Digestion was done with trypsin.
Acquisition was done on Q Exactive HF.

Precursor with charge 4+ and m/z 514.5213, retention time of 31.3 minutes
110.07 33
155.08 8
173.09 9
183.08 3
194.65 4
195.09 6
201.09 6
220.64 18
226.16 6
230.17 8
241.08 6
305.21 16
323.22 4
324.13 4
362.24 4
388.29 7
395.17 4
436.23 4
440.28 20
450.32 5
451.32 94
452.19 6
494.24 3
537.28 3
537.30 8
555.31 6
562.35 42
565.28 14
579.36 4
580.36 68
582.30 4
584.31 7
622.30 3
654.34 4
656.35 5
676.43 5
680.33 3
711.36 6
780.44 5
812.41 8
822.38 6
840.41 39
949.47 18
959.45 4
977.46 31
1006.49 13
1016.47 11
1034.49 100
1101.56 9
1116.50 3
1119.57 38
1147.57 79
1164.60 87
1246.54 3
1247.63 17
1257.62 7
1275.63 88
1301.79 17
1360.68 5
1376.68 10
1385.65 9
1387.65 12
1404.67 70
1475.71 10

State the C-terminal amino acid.
Lysine, i.e. K.

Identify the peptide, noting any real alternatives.
(tmtpro)-YDAGEHGLQEAEK(tmtpro)
P(correct): 99%
Could also be: none

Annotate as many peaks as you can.
451.32  y1
226.16  y1 2+
580.36  y2
780.44  y4
654.34  b3
711.36  b4
840.41  b5
977.46  b6
1034.49  b7
1147.57  b8
1275.63  b9
1404.67  b10
1475.71  b11
562.35  y2-H2O
959.45  b6-H2O
1016.47  b7-H2O
1257.62  b9-H2O
1387.65  b10-NH3
440.28  a1
555.31  a2
812.41  a5
949.47  a6
1006.49  a7
1119.57  a8
1247.63  a9
1376.68  a10
173.09  int. EA-CO
183.08  int. EA-H2O
195.09  int. HG
201.09  int. EA
324.13  int. GEH
395.17  int. AGEH
436.23  int. HGLQ
110.07  imm H
305.21  intact tag

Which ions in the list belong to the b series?
b3, b4, b5, b6, b7, b8, b9, b10 and b11.

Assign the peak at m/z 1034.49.
The signal at m/z 1034.49 is annotated b7: the first 7 residues (YDAGEHG), charge 1+.

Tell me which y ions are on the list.
y1, y2 and y4.